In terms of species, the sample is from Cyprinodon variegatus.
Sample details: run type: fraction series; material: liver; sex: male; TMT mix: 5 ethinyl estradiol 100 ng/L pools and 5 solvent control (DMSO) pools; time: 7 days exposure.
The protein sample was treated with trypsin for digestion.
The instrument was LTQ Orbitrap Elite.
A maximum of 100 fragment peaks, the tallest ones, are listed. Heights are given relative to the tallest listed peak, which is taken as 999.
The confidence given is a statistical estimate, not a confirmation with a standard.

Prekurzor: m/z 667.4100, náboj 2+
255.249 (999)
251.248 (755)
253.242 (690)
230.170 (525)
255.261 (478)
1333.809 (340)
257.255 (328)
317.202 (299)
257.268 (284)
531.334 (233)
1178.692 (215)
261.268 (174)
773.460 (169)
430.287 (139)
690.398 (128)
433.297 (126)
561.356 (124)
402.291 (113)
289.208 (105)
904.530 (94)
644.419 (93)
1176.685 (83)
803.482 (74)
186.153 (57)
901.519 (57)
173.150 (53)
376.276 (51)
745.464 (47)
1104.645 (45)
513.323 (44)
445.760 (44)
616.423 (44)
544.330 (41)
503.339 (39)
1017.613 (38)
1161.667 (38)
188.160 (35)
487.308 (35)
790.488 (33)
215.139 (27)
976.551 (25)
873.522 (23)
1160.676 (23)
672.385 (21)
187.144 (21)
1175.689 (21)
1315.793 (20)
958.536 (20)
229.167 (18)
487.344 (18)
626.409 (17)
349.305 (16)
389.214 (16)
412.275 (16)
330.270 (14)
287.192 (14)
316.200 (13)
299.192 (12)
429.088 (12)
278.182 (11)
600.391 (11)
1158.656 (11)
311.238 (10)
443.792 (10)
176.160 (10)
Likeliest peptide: (tmt)-SITLEQGK(tmt)
Confidence: 99%
Not ruled out: nothing close
Modifications: a TMT 6/10/11-plex tag on the N-terminus and a TMT 6/10/11-plex tag on K8
Molecular formula: C53[13C]8H106N12[15N]2O18
Calculated mass: 1332.8019 Da
Precursor error: +2.7 ppm
Explained intensity: 39%
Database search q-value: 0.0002
From protein: Methylmalonate-semialdehyde/malonate-semialdehyde dehydrogenase [acylating], mitochondrial (A0A3Q2EJU0)
Location: 113-120
Observed mass: 1332.805 Da
Residues whose order the peaks leave open: none
Fragment matches: 230.170 -> whole tag, 1333.809 -> precursor, 317.202 -> b(1), 531.334 -> b(3), 773.460 -> b(5), 430.287 -> b(2), 690.398 -> y(4), 433.297 -> y(2), 561.356 -> y(3), 402.291 -> a(2), 289.208 -> a(1), 904.530 -> y(6), 644.419 -> b(4), 803.482 -> y(5), 901.519 -> b(6), 376.276 -> y(1), 745.464 -> a(5), 513.323 -> b(3)-H2O, 616.423 -> a(4), 544.330 -> y(3)-NH3, 503.339 -> a(3), 1017.613 -> y(7), 873.522 -> a(6), 672.385 -> y(4)-H2O, 958.536 -> b(7), 626.409 -> b(4)-H2O, 412.275 -> b(2)-H2O